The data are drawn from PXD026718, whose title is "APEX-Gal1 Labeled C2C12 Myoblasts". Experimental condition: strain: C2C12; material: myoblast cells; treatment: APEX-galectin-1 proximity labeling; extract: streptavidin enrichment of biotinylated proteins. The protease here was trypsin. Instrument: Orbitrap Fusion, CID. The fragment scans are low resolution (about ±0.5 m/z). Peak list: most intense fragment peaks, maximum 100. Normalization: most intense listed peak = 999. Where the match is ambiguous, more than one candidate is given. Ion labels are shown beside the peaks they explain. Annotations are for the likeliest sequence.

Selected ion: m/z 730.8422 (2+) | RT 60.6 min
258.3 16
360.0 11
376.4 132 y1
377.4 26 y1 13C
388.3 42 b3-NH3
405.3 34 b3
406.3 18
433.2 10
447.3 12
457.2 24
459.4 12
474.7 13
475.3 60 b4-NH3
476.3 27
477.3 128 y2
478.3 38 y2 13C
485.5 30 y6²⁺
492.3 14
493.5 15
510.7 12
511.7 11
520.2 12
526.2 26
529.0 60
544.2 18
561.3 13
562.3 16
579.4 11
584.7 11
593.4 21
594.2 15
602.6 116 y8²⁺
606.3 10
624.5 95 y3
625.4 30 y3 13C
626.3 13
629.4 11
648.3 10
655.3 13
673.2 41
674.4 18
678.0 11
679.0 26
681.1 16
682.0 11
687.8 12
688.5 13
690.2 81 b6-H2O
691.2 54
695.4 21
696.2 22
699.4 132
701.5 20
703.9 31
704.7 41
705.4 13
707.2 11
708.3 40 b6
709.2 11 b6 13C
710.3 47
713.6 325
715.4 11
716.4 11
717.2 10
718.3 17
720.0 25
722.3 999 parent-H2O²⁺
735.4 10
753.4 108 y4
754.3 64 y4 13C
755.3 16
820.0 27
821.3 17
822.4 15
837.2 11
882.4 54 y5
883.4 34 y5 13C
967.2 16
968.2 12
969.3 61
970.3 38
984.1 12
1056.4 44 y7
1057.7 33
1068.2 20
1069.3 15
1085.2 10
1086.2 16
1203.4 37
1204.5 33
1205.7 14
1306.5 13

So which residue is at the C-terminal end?
Lysine, symbol K.

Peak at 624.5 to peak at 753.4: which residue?
It works out to 128.9, which fits glutamate (E) (residue mass 129.0).

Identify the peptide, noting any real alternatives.
QEFSSEEM[+15.9949]TK[+229.1629]
Conf.: 99%

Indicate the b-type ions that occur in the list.
b3 and b6.

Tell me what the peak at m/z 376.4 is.
Peak m/z 376.4 -> y1: the last residue (K), charge 1+.

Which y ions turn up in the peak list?
y1, y2, y3, y4, y5, y6, y7 and y8.